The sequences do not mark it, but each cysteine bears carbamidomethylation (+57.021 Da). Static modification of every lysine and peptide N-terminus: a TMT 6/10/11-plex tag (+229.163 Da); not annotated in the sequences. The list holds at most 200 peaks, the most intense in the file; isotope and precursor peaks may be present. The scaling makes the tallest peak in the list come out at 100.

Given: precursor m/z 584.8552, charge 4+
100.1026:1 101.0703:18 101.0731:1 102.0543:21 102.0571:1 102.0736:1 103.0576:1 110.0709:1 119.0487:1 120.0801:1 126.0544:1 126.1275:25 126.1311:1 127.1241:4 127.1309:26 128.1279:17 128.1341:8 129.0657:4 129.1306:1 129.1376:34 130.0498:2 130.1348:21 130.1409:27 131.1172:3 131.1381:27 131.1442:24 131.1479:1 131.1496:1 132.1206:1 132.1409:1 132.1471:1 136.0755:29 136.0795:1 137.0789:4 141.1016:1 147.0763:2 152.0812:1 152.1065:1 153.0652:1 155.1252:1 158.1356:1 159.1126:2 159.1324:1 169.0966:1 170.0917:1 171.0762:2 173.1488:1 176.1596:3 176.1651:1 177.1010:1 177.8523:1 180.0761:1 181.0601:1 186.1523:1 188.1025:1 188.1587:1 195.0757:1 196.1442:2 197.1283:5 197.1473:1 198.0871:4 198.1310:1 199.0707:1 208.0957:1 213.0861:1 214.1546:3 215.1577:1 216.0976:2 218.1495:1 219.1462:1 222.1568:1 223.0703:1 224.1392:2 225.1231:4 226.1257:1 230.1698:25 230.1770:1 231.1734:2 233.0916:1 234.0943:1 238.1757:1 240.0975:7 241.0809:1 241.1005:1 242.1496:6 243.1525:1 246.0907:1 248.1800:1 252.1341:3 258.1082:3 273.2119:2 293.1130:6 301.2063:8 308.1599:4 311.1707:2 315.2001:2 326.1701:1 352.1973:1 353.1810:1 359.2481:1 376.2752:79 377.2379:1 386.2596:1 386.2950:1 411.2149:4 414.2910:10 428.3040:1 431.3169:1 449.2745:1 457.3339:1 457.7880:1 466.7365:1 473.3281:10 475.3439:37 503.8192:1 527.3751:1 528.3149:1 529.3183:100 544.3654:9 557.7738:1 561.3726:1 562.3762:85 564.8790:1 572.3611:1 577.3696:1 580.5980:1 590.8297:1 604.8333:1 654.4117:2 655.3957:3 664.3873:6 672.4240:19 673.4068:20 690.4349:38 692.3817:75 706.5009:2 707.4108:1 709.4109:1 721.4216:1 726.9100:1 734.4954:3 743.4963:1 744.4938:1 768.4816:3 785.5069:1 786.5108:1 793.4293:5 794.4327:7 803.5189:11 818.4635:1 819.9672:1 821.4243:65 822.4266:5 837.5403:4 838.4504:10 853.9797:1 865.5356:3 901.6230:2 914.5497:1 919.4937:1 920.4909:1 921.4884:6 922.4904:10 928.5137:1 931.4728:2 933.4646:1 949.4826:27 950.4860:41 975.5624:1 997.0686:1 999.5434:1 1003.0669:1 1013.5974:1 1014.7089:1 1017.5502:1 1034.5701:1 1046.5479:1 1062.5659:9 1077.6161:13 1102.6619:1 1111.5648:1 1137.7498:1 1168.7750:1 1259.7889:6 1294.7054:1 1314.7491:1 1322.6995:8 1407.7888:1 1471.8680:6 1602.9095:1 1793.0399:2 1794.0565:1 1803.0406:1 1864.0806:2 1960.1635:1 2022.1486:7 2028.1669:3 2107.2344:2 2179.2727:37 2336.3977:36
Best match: FKMPDMNIKAPK (prob. 0.99)
Formula: C96[13C]16H186N20[15N]4O24S2; Calculated monoisotopic mass: 2335.3931 Da; From protein: Neuroblast differentiation-associated protein AHNAK (AHNAK, Q09666); Protein positions: 3531-3542; Organism: Homo sapiens; Measured neutral mass: 2335.392 Da; Order not shown by the fragments: P4-D5
Peaks accounted for: 120.0801 immonium F, 126.1275 tag reporter, 126.1311 tag reporter, 127.1241 tag reporter, 127.1309 tag reporter, 128.1279 tag reporter, 128.1341 tag reporter, 129.1306 tag reporter, 129.1376 tag reporter, 130.1348 tag reporter, 130.1409 tag reporter, 131.1381 tag reporter, 131.1442 tag reporter, 131.1479 tag reporter, 131.1496 tag reporter, 230.1698 intact tag, 231.1734 intact tag M+1, 359.2481 y1-NH3, 376.2752 y1, 377.2379 b1, 473.3281 y2, 544.3654 y3, 564.8790 y6++, 580.5980 precursor-NH3++++, 604.8333 b6++, 706.5009 a2, 734.4954 b2, 837.5403 a3, 865.5356 b3, 901.6230 y4, 1014.7089 y5, 1077.6161 b5, 1259.7889 y7, 1294.7054 a7, 1322.6995 b7, 1471.8680 y9, 1602.9095 y10, 1793.0399 b9, 1794.0565 b9 M+1, 1864.0806 b10, 1960.1635 y11, 2336.3977 precursor

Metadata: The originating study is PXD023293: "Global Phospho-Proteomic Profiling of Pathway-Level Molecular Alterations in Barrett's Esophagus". Sample from Homo sapiens. Experimental condition: material: esophageal biopsy; multiplexed: Barrett's esophagus, paired adjacent normal and non-Barrett's control biopsies. The protease here was trypsin. Run on Q Exactive HF-X. The peak lists were processed by MaxQuant, which moves fragments of known charge to their 1+ m/z.